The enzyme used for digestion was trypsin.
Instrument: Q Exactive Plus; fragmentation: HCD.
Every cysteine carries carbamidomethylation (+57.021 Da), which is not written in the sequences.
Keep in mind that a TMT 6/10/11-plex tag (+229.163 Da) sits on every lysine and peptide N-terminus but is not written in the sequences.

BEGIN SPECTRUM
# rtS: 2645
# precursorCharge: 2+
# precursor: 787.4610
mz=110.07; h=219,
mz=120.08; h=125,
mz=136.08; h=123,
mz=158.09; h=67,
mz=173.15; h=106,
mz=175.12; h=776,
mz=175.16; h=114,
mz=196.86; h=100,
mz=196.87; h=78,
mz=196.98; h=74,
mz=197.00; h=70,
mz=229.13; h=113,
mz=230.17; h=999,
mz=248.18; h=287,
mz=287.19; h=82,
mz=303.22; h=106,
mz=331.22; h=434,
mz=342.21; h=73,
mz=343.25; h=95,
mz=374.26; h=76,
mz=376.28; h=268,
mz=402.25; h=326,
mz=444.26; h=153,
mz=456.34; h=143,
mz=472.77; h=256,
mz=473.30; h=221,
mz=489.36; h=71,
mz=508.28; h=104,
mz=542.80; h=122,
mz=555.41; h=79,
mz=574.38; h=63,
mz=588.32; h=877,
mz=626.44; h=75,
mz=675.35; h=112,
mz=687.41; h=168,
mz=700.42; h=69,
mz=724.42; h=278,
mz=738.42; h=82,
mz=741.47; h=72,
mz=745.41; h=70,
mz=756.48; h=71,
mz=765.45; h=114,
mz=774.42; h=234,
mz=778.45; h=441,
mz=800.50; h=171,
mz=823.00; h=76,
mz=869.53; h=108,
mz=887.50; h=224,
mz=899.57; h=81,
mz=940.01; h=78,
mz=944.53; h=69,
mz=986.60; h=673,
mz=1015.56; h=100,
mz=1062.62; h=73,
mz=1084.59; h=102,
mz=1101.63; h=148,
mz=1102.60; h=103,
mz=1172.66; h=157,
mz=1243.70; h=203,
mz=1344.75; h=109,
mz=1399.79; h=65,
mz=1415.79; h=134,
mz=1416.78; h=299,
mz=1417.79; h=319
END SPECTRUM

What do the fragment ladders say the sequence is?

Precursor m/z 787.4610 at 2+ works out to 1572.907 Da neutral mass.

y ions in order from the C-terminus, measured from water plus a proton (19.018):
y1 175.12: +156.10 = R
y? 687.41: +512.29 = a gap, left open
y? 800.50: +113.09 = L/I
y? 899.57: +99.07 = V
y? 986.60: +87.03 = S
y? 1101.63: +115.03 = D
y? 1172.66: +71.03 = A
y? 1243.70: +71.04 = A
Remainder from the last y ion to MH+: 330.21 = T with the terminal +229.16

We read the b series from the N-terminus, starting from a proton (1.007):
b1 331.22: +330.21 = T with the terminal +229.16
b2 402.25: +71.03 = A
b3 473.30: +71.05 = A
b4 588.32: +115.02 = D
b5 675.35: +87.03 = S
b6 774.42: +99.07 = V
b7 887.50: +113.08 = L/I
b8 944.53: +57.03 = G
b9 1015.56: +71.03 = A
b10 1102.60: +87.04 = S
b? 1399.79: +297.19 = a gap, left open
Gap from the last b ion to MH+ - H2O: 156.11 = R

From these steps alone: TAADSVLGAS(297.19 Da)R. L = Leu or Ile.

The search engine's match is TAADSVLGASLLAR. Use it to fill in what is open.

- LLA: calculated 297.205, observed 297.19
Its calculated mass is 1572.904 Da, and the precursor gives 1572.907.

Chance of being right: 99%
Fragment annotation: y1-NH3 (158.09); y1 (175.12); y2-NH3 (229.13); cleaved tag (230.17); a1 (303.22); b1 (331.22); y3-NH3 (342.21); a2 (374.26); b2 (402.25); b3 (473.30); b4 (588.32); b5 (675.35); y7 (687.41); b6 (774.42); precursor-H2O(2+) (778.45); y8 (800.50); b7 (887.50); y9 (899.57); b8 (944.53); y10 (986.60); b9 (1015.56); y11 (1101.63); b10 (1102.60); y12 (1172.66); y13 (1243.70); b13 (1399.79)